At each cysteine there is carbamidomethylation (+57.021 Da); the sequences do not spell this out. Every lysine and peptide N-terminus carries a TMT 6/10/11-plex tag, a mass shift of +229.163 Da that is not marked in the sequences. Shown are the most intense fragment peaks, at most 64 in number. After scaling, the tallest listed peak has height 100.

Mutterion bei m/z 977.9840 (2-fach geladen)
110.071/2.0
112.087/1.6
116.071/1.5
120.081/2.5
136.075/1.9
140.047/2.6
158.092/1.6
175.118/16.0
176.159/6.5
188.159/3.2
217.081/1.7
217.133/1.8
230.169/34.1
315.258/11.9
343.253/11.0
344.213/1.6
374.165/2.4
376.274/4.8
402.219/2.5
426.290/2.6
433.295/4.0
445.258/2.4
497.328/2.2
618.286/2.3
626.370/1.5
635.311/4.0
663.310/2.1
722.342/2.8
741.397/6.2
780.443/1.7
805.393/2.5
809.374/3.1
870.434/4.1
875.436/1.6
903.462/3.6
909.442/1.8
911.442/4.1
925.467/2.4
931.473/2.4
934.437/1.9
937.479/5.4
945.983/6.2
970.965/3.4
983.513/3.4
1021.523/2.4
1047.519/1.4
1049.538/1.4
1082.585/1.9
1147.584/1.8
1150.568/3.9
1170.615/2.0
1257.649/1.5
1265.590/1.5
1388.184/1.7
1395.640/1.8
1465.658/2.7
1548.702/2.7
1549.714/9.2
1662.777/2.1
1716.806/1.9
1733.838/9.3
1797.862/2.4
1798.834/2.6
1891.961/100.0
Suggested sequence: LM[Oxidation]AEDELVSSPFSER (firm, 99%)
Molecular formula: C81[13C]4H136N19[15N]O30S | Intensity explained: 40% | Bond coverage: 9 of 14 | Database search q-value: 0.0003 | Protein: Mannosylglycerate hydrolase MGH1-like glycoside hydrolase domain-containing protein (NEMVEDRAFT_v1g208515, A7S8Q7) | Location: 342-356 | Organism: Nematostella vectensis | Measured neutral mass: 1953.953 Da | Order not shown by the fragments: M2-E4, P11-E14
Annotated peaks:
112.087,immonium R-NH3
120.081,immonium F
158.092,y1-NH3
175.118,y1
230.169,cleaved tag
315.258,a1
343.253,b1
374.165,y3-NH3
426.290,b2-CH4SO
497.328,b3-CH4SO
618.286,y5-NH3
626.370,b4-CH4SO
635.311,y5
722.342,y6
741.397,b5-CH4SO
805.393,b5
809.374,y7
870.434,b6-CH4SO
934.437,b6
945.983,prec-CH4SO 2+
983.513,b7-CH4SO
1021.523,y9
1047.519,b7
1082.585,b8-CH4SO
1150.568,y10
1265.590,y11
1548.702,y14-CH4SO

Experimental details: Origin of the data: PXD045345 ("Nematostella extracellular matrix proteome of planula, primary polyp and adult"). Organism of origin: Nematostella vectensis. Experimental condition: material: decellularized mesoglea (extracellular matrix). Cleavage enzyme: trypsin. The instrument used was Q Exactive.